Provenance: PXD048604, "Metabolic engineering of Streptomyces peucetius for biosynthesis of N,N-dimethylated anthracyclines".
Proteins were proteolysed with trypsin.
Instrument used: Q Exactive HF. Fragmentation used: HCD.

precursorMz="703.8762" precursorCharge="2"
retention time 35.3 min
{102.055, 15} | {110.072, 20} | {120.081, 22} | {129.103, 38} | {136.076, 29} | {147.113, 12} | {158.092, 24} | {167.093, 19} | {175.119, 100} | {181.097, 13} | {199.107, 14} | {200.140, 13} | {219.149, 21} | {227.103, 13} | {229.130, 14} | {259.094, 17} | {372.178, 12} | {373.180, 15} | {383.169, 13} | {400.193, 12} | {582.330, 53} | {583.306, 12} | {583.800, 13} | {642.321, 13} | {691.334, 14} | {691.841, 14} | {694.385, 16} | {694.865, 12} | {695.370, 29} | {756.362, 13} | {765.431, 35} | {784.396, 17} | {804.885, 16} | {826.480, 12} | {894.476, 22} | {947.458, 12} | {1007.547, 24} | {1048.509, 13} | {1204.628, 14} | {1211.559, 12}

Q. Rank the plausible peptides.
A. AGDRLEAAYTLAR
Conf.: almost certain, 99%

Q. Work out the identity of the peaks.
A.
m/z 102.055: immonium E
m/z 136.076: immonium Y
m/z 158.092: y1-NH3
m/z 175.119: y1
m/z 229.130: y2-NH3
m/z 383.169: b4-NH3
m/z 400.193: b4
m/z 582.330: y10^2
m/z 642.321: b6
m/z 694.385: y6
m/z 694.865: precursor-H2O^2
m/z 695.370: precursor-NH3^2
m/z 765.431: y7
m/z 784.396: b8
m/z 894.476: y8
m/z 947.458: b9
m/z 1007.547: y9
m/z 1048.509: b10

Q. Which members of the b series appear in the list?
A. b4, b6, b8, b9 and b10.

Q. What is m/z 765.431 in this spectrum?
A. m/z 765.431 is y7: the last 7 residues (AAYTLAR), charge 1+.

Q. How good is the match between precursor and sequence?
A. By calculation the m/z is 703.8730, which means an error of +4.6 ppm.